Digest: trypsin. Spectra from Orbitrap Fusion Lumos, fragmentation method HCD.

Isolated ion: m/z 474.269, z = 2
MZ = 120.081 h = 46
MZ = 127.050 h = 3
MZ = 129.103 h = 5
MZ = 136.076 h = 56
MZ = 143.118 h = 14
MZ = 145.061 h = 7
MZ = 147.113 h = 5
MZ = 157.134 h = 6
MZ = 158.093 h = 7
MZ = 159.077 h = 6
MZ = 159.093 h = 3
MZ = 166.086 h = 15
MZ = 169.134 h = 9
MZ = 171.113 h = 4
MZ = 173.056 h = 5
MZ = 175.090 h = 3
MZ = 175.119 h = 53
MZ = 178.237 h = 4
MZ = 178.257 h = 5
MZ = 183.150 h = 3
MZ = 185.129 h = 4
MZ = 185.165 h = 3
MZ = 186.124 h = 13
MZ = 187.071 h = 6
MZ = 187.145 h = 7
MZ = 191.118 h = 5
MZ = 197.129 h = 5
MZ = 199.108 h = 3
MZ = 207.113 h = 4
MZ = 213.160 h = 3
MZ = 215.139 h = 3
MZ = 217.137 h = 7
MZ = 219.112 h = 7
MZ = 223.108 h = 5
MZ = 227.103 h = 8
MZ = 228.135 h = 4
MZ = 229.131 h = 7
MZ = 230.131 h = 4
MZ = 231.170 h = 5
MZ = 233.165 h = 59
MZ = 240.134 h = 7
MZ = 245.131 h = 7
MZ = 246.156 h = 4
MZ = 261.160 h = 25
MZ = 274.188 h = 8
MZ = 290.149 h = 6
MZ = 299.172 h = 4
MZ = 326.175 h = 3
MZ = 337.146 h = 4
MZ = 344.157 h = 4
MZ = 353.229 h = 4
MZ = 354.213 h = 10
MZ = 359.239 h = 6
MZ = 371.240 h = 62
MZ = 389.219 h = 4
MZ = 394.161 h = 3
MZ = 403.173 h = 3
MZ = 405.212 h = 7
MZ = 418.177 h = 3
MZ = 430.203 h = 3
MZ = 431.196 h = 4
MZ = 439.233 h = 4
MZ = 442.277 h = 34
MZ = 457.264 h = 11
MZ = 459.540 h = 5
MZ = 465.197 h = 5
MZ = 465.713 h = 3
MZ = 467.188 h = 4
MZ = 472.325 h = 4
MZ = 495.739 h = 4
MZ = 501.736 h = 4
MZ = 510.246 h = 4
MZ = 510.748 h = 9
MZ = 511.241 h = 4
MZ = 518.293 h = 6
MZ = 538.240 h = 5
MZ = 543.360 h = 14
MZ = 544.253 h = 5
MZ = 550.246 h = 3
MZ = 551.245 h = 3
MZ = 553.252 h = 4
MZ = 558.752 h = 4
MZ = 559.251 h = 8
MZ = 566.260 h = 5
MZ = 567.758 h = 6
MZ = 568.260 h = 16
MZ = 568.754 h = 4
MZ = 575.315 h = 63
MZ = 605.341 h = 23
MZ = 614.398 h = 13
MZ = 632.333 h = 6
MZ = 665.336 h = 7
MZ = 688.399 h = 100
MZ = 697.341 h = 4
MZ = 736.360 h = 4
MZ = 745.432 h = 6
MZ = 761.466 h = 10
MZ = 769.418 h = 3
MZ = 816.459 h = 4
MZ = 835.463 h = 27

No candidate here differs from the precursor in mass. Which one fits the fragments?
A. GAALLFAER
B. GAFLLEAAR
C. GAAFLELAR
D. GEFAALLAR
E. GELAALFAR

D
The counts of b and y ions that match are 1 for A, 3 for B, 3 for C, 8 for D and 4 for E.

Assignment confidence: 0.99
What each peak is:
| m/z | ion |
|---|---|
| 175.119 | y(1) |
| 246.156 | y(2) |
| 359.239 | y(3) |
| 472.325 | y(4) |
| 543.360 | y(5) |
| 614.398 | y(6) |
| 761.466 | y(7) |
| 187.071 | b(2) |
| 158.093 | y(1)-NH3 |
| 229.131 | y(2)-NH3 |
| 159.077 | a(2) |
| 120.081 | immonium F |
Looks chimeric with: LFLGLTER, 2+, precursor 474.78. Ions: b(2) 261.160, y(4) 518.293, y(5) 575.315, y(6) 688.399, y(7) 835.463